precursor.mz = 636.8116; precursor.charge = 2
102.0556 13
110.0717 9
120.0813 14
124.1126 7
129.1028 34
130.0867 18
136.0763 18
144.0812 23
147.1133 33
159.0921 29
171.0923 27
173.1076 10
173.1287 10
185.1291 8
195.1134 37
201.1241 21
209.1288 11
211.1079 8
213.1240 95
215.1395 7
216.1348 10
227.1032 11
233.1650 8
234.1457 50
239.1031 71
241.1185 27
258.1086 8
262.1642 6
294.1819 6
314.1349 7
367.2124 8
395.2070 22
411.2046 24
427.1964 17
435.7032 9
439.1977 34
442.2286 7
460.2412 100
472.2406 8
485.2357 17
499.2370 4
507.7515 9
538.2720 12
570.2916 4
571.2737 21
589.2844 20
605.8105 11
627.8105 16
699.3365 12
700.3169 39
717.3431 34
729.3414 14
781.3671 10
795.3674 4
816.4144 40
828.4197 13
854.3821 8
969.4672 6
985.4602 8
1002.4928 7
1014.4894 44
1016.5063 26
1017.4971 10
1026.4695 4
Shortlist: {"[Acetyl]-DIWVQEPESK": "99%"}
PTMs: acetylation on the N-terminus
Explained intensity: 44%
From protein: Amine oxidase [flavin-containing] A (MAOA, P21397)
Species: Homo sapiens
Residues whose order the peaks leave open: D1-I2, P7-E8
Fragment assignments:
- 147.1133: y1
- 234.1457: y2
- 460.2412: y4
- 589.2844: y5
- 717.3431: y6
- 816.4144: y7
- 1002.4928: y8
- 129.1028: y1-H2O
- 130.0867: y1-NH3
- 216.1348: y2-H2O
- 442.2286: y4-H2O
- 571.2737: y5-H2O
- 699.3365: y6-H2O
- 700.3169: y6-NH3
- 985.4602: y8-NH3
- 439.1977: b3-H2O
- 538.2720: b4-H2O
- 795.3674: b6-H2O
- 627.8105: precursor-H2O++
- 314.1349: internal-PES
- 102.0556: immonium E
- 159.0921: immonium W

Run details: The origin of the sample is Homo sapiens. FFPE tissue microdissection, protein extraction, digestion, LC-MS/MS on Q Exactive; total protein approach quantification. Sample details: material: colorectal tissue, microdissected cells (FFPE); clinical group: adenoma. The protein sample was treated with trypsin for digestion. Note that fragmentation was by HCD.